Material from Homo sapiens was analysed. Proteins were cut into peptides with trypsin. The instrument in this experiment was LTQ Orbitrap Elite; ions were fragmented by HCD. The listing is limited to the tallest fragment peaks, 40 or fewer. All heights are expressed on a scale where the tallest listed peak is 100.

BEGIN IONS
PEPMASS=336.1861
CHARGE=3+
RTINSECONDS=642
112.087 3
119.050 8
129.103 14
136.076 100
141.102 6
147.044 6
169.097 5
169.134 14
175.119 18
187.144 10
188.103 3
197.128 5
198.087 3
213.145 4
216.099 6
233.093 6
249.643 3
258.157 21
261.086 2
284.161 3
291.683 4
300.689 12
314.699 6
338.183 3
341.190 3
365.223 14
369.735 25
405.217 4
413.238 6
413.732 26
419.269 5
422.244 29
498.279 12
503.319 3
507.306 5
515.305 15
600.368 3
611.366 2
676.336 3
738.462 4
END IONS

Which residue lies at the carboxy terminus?
Arginine, R.

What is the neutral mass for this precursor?
Using (m/z − 1.00728) × 3, the mass is 1005.536 Da.

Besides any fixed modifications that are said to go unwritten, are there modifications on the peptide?
Negative.

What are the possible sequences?
YNTLPSRR (confidence 99%)

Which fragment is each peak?
R-NH3 immonium 112.087; Y immonium 136.076; y1 175.119; int(NT-CO) 188.103; int(NT-H2O) 198.087; int(NT) 216.099; y4-NH3(2+) 249.643; y4(2+) 258.157; b2-NH3 261.086; y5(2+) 314.699; y6(2+) 365.223; y7-H2O(2+) 413.238; y7-NH3(2+) 413.732; y7(2+) 422.244; y4-NH3 498.279; y4 515.305; y5-NH3 611.366; b6 676.336